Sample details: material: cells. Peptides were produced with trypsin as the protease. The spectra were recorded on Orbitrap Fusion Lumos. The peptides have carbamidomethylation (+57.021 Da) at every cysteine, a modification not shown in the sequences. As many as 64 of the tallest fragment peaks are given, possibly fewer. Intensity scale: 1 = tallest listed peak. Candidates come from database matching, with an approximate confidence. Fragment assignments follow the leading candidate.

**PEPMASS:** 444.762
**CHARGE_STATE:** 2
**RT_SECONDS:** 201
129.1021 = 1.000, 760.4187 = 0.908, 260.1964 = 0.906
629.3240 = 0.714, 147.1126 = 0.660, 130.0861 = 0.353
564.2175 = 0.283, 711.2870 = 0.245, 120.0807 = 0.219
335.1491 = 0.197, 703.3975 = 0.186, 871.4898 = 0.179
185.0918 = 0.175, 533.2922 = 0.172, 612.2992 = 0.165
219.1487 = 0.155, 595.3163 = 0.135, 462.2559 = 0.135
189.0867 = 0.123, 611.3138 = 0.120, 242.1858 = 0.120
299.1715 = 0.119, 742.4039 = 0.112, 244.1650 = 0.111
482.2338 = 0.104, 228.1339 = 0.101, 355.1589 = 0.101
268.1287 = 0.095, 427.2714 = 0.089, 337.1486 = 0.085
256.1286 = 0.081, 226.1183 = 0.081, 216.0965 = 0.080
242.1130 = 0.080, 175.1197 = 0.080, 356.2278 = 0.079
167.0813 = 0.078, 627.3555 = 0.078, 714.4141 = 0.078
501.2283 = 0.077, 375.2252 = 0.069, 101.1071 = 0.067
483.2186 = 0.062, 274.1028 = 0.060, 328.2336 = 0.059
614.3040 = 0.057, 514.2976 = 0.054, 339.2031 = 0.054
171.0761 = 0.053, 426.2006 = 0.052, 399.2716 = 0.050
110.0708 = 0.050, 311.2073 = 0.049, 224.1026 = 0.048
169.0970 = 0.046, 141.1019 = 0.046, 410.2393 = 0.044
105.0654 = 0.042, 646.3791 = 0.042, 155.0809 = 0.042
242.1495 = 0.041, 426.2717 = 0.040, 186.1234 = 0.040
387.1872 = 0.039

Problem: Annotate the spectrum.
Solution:
147.11 → y1 +K
260.20 → y2 +L
375.23 → y3 +D
462.26 → y4 +S
533.29 → y5 +A
646.38 → y6 +L
703.40 → y7 +G
760.42 → y8 +G
186.12 → b2 +KG
356.23 → b4 +GL
514.30 → b6 +AS
629.32 → b7 +D
742.40 → b8 +L
129.10 → y1-H2O
130.09 → y1-NH3
242.19 → y2-H2O
169.10 → b2-NH3
226.12 → b3-NH3
339.20 → b4-NH3
410.24 → b5-NH3
611.31 → b7-H2O
612.30 → b7-NH3
101.11 → a1
328.23 → a4
714.41 → a8
228.13 → GGL internal
242.15 → GLA internal
274.10 → ASD internal
299.17 → GGLA internal
387.19 → LASD internal

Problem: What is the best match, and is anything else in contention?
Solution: KGGLASDLK (confidence 99%)

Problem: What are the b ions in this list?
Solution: b2, b4, b6, b7 and b8.

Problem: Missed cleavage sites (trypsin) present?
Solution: Number missed: 1, directly after K1.

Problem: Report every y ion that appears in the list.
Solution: y1, y2, y3, y4, y5, y6, y7 and y8.

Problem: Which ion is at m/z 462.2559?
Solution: Ion: y4. m/z: 462.2559. Corresponds to the last 4 residues (SDLK), charge 1+.